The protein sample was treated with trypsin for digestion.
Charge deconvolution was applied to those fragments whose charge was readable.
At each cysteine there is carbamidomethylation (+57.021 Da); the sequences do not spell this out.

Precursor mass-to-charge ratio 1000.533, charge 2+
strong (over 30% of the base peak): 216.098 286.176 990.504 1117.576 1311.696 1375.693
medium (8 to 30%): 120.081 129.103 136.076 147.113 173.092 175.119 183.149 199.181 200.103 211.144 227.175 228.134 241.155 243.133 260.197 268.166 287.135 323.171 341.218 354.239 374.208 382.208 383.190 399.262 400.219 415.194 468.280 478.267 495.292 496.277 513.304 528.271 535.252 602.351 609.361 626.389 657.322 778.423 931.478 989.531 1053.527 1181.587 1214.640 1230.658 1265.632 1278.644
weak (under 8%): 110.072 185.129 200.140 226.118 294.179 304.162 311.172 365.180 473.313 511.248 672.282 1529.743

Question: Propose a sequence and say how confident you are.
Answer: SQAQLEIISVDDVENVIK
Confidence: 99%

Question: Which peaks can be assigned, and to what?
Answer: y1+ (147.113), y2+ (260.197), y4+ (473.313), y5+ (602.351), y8+ (931.478), y10+ (1117.576), y11+ (1230.658), b2+ (216.098), b3+ (287.135), b4+ (415.194), b6+ (657.322), y1-H2O+ (129.103), b5-NH3+ (511.248)

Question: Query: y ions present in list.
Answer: y1, y2, y4, y5, y8, y10 and y11.

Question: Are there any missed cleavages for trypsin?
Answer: No site was missed.